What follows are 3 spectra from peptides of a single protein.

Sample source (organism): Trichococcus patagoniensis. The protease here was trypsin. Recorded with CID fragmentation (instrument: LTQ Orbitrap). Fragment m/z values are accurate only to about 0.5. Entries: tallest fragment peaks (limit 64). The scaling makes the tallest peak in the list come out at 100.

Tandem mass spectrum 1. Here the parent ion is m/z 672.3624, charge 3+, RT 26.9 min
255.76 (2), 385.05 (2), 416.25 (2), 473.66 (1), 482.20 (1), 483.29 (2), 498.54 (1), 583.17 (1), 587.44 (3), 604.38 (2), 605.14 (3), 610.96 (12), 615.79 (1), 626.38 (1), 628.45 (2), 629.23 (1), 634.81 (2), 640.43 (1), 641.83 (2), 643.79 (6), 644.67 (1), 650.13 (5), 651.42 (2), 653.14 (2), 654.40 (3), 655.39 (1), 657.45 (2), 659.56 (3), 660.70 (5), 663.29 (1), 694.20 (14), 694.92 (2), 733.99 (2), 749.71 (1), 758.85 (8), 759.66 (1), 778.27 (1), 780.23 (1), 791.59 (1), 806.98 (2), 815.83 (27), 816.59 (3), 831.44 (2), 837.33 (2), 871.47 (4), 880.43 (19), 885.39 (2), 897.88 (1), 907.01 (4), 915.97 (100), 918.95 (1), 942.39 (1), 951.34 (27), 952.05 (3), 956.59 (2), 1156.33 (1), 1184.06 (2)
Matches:
1) IAAENETINLDVKEVQTK | 99%
Assignments: 416.25 -> y7 2+, 604.38 -> y5, 610.96 -> y16 3+, 643.79 -> y11 2+, 694.20 -> y12 2+, 758.85 -> y13 2+, 815.83 -> y14 2+, 871.47 -> y15-H2O 2+, 880.43 -> y15 2+, 907.01 -> y16-H2O 2+, 915.97 -> y16 2+, 951.34 -> y17 2+, 956.59 -> b9

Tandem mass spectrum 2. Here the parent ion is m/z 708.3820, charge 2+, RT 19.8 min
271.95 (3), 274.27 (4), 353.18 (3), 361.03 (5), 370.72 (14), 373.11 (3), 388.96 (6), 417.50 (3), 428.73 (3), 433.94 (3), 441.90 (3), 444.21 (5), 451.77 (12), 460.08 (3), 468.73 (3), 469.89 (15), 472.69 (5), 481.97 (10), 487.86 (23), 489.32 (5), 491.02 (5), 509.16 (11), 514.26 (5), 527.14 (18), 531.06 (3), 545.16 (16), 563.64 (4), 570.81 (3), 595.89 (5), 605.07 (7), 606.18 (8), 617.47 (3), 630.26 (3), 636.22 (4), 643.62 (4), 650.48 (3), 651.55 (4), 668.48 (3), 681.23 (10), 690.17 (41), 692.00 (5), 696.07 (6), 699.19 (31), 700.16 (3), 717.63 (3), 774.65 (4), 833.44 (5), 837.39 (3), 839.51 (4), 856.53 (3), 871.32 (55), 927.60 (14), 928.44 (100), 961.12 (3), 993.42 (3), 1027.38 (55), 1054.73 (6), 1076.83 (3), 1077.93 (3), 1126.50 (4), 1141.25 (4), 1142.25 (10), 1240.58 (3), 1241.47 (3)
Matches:
1) TSTVVGPGSDAAVVR | 99%
Assignments: 271.95 -> b3-H2O, 361.03 -> a4, 373.11 -> y3, 388.96 -> b4, 444.21 -> y4, 460.08 -> a5, 469.89 -> b5-H2O, 487.86 -> b5, 527.14 -> b6-H2O, 545.16 -> b6, 630.26 -> y6, 681.23 -> b8-H2O, 871.32 -> y9, 928.44 -> y10, 1027.38 -> y11, 1126.50 -> y12, 1142.25 -> b13

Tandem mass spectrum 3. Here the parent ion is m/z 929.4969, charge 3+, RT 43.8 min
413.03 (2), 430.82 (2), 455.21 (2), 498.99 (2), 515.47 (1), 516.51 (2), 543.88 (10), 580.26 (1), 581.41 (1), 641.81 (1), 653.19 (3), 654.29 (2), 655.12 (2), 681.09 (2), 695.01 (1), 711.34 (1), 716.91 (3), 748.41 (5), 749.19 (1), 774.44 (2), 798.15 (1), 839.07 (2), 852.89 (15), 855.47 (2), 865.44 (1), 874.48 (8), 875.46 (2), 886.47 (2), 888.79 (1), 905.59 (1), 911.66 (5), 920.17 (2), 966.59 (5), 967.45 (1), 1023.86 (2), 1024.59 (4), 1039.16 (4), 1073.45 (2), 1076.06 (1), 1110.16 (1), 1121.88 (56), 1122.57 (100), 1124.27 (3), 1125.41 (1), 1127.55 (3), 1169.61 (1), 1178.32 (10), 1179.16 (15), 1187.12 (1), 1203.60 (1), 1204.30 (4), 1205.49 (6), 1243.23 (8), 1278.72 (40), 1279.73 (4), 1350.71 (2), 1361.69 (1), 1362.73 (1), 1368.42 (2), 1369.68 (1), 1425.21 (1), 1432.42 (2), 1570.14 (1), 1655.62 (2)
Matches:
1) MVAELPVDALAEDAPVYYKPTAVPAR | 99%
Assignments: 413.03 -> b4-H2O, 543.88 -> b5, 716.91 -> y13 2+, 748.41 -> y21 3+, 852.89 -> y24 3+, 874.48 -> y16 2+, 966.59 -> y18 2+, 1039.16 -> b10, 1122.57 -> y21 2+, 1178.32 -> y22 2+, 1243.23 -> y23 2+, 1278.72 -> y24 2+

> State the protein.
Phosphoribosylformylglycinamidine synthase subunit PurL (purL, A0A2T5IIH5).

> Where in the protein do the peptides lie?
MVAELPVDALAEDAPVYYKPTAVPAR (367-392), TSTVVGPGSDAAVVR (438-452), IAAENETINLDVKEVQTK (712-729).

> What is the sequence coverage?
In residues: 59 of 742, or 8%.